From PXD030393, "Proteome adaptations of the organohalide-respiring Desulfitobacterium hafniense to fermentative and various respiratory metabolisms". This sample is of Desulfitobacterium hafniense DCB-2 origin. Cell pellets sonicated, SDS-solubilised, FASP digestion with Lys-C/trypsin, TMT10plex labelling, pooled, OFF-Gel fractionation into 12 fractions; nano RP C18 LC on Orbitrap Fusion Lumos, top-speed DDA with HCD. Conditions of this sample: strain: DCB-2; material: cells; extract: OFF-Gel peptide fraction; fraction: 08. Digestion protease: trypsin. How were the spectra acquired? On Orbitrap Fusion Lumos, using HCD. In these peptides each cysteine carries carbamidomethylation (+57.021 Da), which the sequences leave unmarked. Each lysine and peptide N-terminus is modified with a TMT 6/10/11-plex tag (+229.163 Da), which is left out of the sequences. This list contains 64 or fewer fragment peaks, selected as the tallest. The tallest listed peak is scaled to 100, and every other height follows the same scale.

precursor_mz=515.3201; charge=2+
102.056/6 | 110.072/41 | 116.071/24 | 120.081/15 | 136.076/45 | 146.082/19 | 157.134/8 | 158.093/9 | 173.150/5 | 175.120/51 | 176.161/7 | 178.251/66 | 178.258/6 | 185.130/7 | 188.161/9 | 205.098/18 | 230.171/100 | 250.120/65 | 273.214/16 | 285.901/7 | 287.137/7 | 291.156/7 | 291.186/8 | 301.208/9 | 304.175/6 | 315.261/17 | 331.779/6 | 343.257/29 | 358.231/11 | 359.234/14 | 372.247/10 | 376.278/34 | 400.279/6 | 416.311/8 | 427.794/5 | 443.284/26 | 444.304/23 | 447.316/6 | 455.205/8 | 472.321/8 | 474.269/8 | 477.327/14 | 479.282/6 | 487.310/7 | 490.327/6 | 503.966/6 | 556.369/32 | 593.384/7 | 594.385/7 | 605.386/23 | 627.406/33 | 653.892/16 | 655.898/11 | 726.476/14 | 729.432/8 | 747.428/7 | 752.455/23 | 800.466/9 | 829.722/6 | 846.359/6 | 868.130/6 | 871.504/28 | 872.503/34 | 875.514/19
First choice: AAALAVER [0.99]
Modified residues: only the fixed ones
Backbone bonds with an ion: 7 of 7
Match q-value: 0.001
Protein: tRNA-dihydrouridine synthase (Dhaf_0161, B8FZE6)
Taxon: Desulfitobacterium hafniense
Observed mass: 1028.626 Da
Identified fragments: 102.056 imm. E, 158.093 y(1)-NH3, 175.120 y(1), 230.171 intact tag, 273.214 a(1), 287.137 y(2)-NH3, 301.208 b(1), 372.247 b(2), 443.284 b(3), 474.269 y(4), 556.369 b(4), 627.406 b(5), 726.476 b(6), 729.432 y(7)